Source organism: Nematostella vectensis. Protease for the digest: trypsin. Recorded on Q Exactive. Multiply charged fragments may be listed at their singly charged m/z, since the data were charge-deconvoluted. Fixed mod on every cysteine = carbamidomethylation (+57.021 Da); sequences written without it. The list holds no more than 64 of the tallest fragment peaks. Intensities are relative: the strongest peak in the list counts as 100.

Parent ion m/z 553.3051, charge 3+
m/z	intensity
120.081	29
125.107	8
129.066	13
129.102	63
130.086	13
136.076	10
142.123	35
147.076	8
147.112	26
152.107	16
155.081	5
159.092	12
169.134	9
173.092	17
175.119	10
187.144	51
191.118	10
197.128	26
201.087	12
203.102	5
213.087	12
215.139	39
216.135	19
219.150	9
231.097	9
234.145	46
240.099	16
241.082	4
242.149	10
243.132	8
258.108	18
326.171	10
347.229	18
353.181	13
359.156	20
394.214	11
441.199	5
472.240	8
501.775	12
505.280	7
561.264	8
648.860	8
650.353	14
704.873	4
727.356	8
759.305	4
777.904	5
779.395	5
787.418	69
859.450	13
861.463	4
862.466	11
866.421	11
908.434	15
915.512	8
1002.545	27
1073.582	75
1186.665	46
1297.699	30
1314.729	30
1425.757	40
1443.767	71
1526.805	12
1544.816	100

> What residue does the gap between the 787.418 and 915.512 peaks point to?
Spacing 128.094 -> lysine (K), residue mass 128.095.

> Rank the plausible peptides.
1. LTEQLASKPDEVISK (confident, 99%)

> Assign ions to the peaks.
147.112 = y(1); 234.145 = y(2); 347.229 = y(3); 787.418 = y(7); 394.214 = y(7)^2; 915.512 = y(8); 1002.545 = y(9); 501.775 = y(9)^2; 1073.582 = y(10); 1186.665 = y(11); 1314.729 = y(12); 1443.767 = y(13); 1544.816 = y(14); 215.139 = b(2); 472.240 = b(4); 129.102 = y(1)-H2O; 130.086 = y(1)-NH3; 216.135 = y(2)-H2O; 1297.699 = y(12)-NH3; 648.860 = y(12)-H2O^2; 1425.757 = y(13)-H2O; 1526.805 = y(14)-H2O; 197.128 = b(2)-H2O; 326.171 = b(3)-H2O; 187.144 = a(2); 203.102 = int(TE-CO); 213.087 = int(PD); 231.097 = int(TE); 240.099 = int(EQ-H2O); 242.149 = int(QL); 258.108 = int(EQ); 359.156 = int(TEQ); 441.199 = int(PDEV)

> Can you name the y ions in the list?
y1, y2, y3, y7, y8, y9, y10, y11, y12, y13 and y14.